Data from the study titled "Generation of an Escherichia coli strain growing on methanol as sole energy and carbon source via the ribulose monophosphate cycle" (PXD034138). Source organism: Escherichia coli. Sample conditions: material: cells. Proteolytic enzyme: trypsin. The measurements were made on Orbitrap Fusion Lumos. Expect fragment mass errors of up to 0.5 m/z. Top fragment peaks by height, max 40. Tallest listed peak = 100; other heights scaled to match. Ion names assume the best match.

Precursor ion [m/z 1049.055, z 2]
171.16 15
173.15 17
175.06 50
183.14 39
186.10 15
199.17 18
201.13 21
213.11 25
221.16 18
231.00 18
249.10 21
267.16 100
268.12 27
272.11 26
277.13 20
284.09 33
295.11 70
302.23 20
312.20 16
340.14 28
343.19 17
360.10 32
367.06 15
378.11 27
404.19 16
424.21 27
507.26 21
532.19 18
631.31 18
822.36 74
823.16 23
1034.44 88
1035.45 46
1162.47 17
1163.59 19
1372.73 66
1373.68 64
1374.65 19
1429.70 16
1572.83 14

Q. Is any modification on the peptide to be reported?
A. None.

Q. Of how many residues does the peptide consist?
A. 18 residues long.

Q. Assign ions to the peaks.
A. 175.06 = y1; 404.19 = y3; 1034.44 = y9; 1162.47 = y10; 1372.73 = y12; 1572.83 = y14; 295.11 = b2; 424.21 = b3; 532.19 = b9^2; 277.13 = b2-H2O; 507.26 = b4-H2O; 1429.70 = b13-H2O; 267.16 = a2; 822.36 = y7 or b7; 1035.45 = y9 isotope; 1373.68 = y12 isotope

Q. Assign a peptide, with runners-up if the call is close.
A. FFETVTPIKPDATFVTQR
Chance of being right: 0.99
Other candidates: -